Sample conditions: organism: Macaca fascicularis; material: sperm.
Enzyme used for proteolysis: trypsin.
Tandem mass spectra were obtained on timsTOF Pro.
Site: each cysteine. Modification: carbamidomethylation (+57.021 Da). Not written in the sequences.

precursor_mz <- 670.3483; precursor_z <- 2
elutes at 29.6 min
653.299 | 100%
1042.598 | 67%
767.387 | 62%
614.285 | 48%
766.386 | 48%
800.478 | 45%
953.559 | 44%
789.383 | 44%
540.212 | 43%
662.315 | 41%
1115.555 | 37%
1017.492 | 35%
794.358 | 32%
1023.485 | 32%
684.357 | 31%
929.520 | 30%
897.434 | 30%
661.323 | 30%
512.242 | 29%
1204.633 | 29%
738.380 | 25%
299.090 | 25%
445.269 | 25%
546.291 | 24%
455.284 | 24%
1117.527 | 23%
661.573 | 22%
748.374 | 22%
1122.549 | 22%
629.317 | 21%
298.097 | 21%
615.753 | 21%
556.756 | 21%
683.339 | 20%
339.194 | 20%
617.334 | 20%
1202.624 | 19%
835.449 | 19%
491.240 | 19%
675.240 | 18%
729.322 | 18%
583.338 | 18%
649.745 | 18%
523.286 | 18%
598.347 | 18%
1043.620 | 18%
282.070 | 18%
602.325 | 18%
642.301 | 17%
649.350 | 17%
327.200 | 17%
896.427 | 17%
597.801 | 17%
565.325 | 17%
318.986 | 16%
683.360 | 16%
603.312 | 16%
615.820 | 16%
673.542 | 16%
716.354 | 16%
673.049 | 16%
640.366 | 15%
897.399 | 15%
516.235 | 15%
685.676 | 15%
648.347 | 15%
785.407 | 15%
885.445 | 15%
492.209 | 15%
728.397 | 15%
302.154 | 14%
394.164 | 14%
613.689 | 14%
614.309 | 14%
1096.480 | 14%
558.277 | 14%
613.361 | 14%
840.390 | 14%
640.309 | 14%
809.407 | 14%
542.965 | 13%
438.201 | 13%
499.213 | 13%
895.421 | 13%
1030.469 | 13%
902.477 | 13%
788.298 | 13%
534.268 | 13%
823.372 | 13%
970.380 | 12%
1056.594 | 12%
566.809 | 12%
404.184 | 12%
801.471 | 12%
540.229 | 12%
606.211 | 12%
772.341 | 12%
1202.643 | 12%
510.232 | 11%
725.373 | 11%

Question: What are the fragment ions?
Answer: {"b5": 653.30, "y9": 1042.60, "b6": 766.39, "y7": 800.48, "b8": 1023.49, "y8": 929.52, "b8²⁺": 512.24, "y4": 445.27, "b6-H2O": 748.37, "b9": 1122.55, "b2": 298.10, "b7": 895.42, "b4": 540.23, "y10": 1202.64}

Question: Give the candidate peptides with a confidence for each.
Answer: HCLELIEQVAK
Confidence: 0.99
Alternative assignments: nothing close